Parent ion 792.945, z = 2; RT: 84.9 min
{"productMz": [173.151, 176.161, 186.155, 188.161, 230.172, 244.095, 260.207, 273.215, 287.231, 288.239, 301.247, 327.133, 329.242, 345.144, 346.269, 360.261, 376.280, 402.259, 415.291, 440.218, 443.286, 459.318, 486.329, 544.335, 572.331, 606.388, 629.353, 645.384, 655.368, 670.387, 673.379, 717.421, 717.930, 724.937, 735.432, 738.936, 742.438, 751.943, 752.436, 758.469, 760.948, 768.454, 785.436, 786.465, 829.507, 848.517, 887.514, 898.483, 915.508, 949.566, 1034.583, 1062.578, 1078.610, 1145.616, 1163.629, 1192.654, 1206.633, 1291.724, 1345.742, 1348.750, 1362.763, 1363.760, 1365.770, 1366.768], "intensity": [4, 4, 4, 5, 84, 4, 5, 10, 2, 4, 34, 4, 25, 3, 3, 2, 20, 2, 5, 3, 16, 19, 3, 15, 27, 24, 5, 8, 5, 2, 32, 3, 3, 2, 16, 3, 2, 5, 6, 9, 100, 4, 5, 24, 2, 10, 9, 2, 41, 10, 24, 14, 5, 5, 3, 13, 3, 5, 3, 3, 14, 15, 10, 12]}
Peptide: [TMT6plex]-VNETLEFM[Oxidation]K[TMT6plex] (prob. 99%)
Share of listed intensity explained: 79%; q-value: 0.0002; From protein: Hemerythrin-like metal-binding protein (Dhaf_2262, B8FST2); Location: 45-53; Order not fixed by the main ion series: none
Fragment assignments: tag ion = 230.172; a1 = 301.247; internal-NET-18 = 327.133; b1 = 329.242; internal-NET = 345.144; y1 = 376.280; a2 = 415.291; b2 = 443.286; y2-64 = 459.318; a3 = 544.335; b3 = 572.331; y3-64 = 606.388; a4 = 645.384; b4-18 = 655.368; y3 = 670.387; b4 = 673.379; y4-64 = 735.432; a5 = 758.469; precursor-64^2 = 760.948; b5-18 = 768.454; b5 = 786.465; y5-64 = 848.517; a6 = 887.514; b6-17 = 898.483; b6 = 915.508; y6-64 = 949.566; a7 = 1034.583; b7 = 1062.578; y7-64 = 1078.610; b8-64 = 1145.616; y8-64 = 1192.654

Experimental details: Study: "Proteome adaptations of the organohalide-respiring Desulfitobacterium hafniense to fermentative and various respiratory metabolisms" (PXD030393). Sample from Desulfitobacterium hafniense DCB-2. Experimental condition: strain: DCB-2; material: cells; extract: OFF-Gel peptide fraction; fraction: 02. The proteins had been digested by trypsin. Spectra from Orbitrap Fusion Lumos, fragmentation method HCD.